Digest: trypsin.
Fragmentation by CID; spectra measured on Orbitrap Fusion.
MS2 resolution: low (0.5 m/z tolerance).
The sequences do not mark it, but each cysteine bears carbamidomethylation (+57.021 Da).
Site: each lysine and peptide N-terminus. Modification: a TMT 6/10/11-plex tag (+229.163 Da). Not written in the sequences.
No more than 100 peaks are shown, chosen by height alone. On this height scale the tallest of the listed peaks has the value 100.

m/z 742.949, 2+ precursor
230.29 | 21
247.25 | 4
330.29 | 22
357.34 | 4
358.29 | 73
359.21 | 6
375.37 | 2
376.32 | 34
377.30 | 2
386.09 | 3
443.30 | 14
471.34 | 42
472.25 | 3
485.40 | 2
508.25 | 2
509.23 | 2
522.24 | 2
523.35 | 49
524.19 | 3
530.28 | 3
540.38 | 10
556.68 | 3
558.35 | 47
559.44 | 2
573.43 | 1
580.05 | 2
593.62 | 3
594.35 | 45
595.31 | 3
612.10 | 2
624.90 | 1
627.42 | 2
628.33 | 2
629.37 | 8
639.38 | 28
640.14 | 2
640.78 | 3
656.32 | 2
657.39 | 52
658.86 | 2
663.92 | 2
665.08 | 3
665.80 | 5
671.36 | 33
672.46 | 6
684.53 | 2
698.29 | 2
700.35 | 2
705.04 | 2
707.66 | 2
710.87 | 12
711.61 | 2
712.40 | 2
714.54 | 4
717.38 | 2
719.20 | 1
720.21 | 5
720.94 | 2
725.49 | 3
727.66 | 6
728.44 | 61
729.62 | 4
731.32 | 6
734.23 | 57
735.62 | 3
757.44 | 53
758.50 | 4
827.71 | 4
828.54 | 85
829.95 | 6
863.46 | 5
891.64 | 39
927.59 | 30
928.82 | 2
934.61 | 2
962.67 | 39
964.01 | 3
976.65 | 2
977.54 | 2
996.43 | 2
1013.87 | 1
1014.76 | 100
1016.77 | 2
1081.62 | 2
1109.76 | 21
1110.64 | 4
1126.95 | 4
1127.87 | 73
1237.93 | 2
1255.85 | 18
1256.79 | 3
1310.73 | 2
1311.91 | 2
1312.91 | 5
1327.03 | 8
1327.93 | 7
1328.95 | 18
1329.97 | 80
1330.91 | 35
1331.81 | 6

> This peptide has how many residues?
9 residues.

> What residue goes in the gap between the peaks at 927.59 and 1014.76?
The residue matching the gap of 87.17 is serine (S), residue mass 87.03.

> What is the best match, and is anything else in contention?
QISVAYAFK, 99%

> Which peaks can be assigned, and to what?
1014.76 y7+, 828.54 y5+, 1127.87 y8+, 358.29 b1+, 728.44 b5+, 734.23 precursor-H2O++, 757.44 y4+, 657.39 b4+, 523.35 y2+, 558.35 b3+, 594.35 y3+, 471.34 b2+, 962.67 b7+, 891.64 b6+, 376.32 y1+, 927.59 y6+, 639.38 b4-H2O+, 330.29 a1+, 1109.76 b8+ or y8-H2O+, 443.30 a2+, 540.38 b3-H2O+, 758.50 y4+ M+1, 729.62 b5+ M+1, 595.31 y3+ M+1, 524.19 y2+ M+1, 472.25 b2+ M+1, 1081.62 a8+, 377.30 y1+ M+1, 559.44 b3+ M+1

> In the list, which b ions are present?
b1, b2, b3, b4, b5, b6 and b7.

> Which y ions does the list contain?
y1, y2, y3, y4, y5, y6, y7 and y8.

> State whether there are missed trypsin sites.
None.